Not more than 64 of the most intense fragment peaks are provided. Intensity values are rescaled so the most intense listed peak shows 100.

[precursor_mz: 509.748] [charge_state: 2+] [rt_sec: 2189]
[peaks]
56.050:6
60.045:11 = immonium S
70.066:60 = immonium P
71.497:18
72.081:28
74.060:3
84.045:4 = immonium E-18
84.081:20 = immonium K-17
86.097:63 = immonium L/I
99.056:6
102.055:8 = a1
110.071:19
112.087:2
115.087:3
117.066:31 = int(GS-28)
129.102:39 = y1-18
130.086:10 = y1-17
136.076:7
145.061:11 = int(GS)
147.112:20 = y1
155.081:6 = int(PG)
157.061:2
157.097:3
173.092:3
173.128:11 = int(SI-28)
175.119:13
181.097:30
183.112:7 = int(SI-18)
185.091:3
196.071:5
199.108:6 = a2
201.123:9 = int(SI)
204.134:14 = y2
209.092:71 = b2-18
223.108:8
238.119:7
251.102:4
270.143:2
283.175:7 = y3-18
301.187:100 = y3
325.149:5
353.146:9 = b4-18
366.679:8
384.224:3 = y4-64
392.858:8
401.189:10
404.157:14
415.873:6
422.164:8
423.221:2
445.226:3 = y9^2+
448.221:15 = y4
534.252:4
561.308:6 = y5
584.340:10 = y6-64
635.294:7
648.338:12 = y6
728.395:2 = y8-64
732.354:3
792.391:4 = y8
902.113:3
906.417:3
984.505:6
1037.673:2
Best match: EPGSSIM[Oxidation]PGK
Match probability: 99%
Modified residues: oxidation on M7
Chemical formula: C42H71N11O16S
Calculated monoisotopic mass: 1017.4801 Da
Share of listed intensity explained: 69%
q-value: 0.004
Taxon: Homo sapiens
Peptide ends: one end was not made by the enzyme
Order taken from the database: G3-S4

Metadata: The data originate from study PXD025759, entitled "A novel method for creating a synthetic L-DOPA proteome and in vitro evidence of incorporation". The sample derives from Homo sapiens. Recorded for this sample: strain: SH-SY5Y; material: cell lysate tryptic digest (pooled, untreated cells); treatment: tyrosinase conversion; dose: tyrosinase:peptide 10:1. The digesting enzyme was trypsin. Recorded on Q Exactive.